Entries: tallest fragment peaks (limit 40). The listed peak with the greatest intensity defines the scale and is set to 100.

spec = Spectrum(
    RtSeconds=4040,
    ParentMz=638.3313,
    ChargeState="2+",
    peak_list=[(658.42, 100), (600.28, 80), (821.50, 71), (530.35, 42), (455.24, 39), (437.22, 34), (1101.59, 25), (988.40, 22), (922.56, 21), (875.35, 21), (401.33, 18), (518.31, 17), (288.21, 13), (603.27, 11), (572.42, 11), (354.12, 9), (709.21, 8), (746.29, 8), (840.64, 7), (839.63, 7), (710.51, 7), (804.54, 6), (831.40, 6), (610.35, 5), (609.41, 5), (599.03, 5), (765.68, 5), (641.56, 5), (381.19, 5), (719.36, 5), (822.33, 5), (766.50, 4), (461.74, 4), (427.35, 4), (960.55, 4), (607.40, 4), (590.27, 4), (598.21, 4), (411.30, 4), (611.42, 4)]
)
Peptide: [Gln->pyro-Glu]-QELTYQELLR
Chance of being right: 99%
Modifications: cyclisation to pyroglutamate on the N-terminus | Calculated monoisotopic mass: 1274.6507 Da | Share of listed intensity explained: 84% | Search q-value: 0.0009
Peaks accounted for:
288.21,y2
401.33,y3
530.35,y4
658.42,y5
821.50,y6
411.30,y6²⁺
922.56,y7
461.74,y7²⁺
518.31,y8²⁺
354.12,b3
455.24,b4
746.29,b6
875.35,b7
988.40,b8
1101.59,b9
804.54,y6-NH3
437.22,b4-H2O
600.28,b5-H2O
427.35,a4
590.27,a5
960.55,a8
822.33,y6 M+1

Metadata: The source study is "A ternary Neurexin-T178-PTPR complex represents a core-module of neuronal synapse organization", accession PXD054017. The study's record names Mus musculus and Rattus norvegicus. The sample: material: brain membrane fraction; treatment: affinity purification with anti-TAFA2; method: Orbitrap Elite, CID top10. The digestion used trypsin. Fragment ions were generated by CID. MS2 resolution: low (0.5 m/z tolerance).